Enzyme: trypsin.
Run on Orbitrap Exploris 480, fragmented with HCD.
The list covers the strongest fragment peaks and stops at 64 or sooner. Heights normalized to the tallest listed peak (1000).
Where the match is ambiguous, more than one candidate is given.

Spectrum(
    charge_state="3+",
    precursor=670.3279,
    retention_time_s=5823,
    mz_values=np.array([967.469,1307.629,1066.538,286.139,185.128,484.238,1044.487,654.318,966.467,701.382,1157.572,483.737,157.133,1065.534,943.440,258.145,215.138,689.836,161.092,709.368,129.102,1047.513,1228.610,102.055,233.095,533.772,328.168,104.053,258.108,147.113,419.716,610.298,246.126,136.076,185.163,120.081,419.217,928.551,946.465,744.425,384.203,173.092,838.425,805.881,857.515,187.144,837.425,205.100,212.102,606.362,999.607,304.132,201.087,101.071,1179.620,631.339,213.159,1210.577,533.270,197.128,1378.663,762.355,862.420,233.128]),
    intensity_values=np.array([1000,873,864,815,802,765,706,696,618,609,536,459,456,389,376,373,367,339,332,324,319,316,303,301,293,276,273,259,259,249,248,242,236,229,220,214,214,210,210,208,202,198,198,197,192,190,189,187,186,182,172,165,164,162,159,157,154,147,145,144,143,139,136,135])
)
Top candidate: DGILTMAPYTNMPDDVKK (99%)
Modified residues: none
Chemical formula: C87H141N21O29S2
Calculated mass: 2007.9645 Da
Mass error: -1.3 ppm
Matched intensity: 29%
Backbone bonds with an ion: 9 of 17
Stretches of unproven order: D1-I3, T5-M6, N11-M12, P13-K17
Matched peaks:
ion	m/z
y1	147.113
y6	701.382
y8	946.465
y9	1047.513
y10	1210.577
y11	1307.629
y11^2	654.318
y12	1378.663
y12^2	689.836
y14^2	805.881
y15^2	862.420
b3	286.139
y1-H2O	129.102
a3	258.145
internal TMA	304.132
imm(M)	104.053
imm(Y)	136.076
Likely also present: HFVPEVQEVIAA (2+, m/z 669.86): y2 161.092, b3 384.203, b5 610.298, b6 709.368, b7 837.425, b8 966.467, b9 1065.534